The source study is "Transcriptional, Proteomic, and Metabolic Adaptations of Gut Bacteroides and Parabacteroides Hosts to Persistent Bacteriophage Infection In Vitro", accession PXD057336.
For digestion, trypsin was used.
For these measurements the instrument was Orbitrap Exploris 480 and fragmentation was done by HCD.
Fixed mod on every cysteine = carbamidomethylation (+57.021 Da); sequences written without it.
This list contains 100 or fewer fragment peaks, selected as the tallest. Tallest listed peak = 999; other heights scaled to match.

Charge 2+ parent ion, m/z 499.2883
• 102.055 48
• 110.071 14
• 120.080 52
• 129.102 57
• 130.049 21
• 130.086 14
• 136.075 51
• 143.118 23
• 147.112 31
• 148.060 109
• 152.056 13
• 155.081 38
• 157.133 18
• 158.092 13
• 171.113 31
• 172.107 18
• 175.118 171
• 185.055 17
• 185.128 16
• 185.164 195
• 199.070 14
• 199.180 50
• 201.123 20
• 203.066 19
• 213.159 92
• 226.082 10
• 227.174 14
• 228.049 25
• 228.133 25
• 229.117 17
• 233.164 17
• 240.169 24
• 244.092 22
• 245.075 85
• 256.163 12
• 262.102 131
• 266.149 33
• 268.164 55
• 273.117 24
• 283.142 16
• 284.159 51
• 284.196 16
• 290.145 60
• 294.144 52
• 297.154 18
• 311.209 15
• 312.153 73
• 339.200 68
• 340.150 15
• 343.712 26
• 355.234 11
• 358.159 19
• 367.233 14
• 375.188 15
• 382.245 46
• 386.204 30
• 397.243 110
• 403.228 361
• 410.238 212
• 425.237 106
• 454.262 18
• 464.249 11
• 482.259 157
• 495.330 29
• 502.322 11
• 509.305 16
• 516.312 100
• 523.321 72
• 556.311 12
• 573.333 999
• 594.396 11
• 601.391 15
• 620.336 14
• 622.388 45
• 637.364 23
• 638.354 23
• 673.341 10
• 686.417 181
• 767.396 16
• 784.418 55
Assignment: [Gln->pyro-Glu]-QSIIGILDR
ID confidence: 99%
Runners-up: none close
Modifications: cyclisation to pyroglutamate on the N-terminus
Calculated mass: 996.5604 Da
Mass error: +1.7 ppm
Matched intensity: 57%
Backbone bonds with an ion: 7 of 8
Neutral mass: 996.562 Da
Order not shown by the fragments: Q1-S2
What each peak is:
573.333  y_5
403.228  y_3
686.417  y_6
175.118  y_1
482.259  b_5
397.243  a_4
425.237  b_4
516.312  y_4
312.153  b_3
290.145  y_2
294.144  b_3-H2O
284.159  a_3
199.180  int(II-CO)
171.113  int(IG)
386.204  y_3-NH3
343.712  y_6++
273.117  y_2-NH3
143.118  int(IG-CO)
201.123  int(SI)
454.262  a_5
229.117  int(LD)
284.196  int(IIG)
227.174  int(II)
199.070  b_2
158.092  y_1-NH3
556.311  y_5-NH3
464.249  b_5-H2O
Likely also present: VLPGIAAINE, charge 2, m/z 498.79; its peaks: y_1 148.060, b_2 213.159, y_2 262.102, b_4 367.233, y_3 375.188, b_7 622.388, y_8 784.418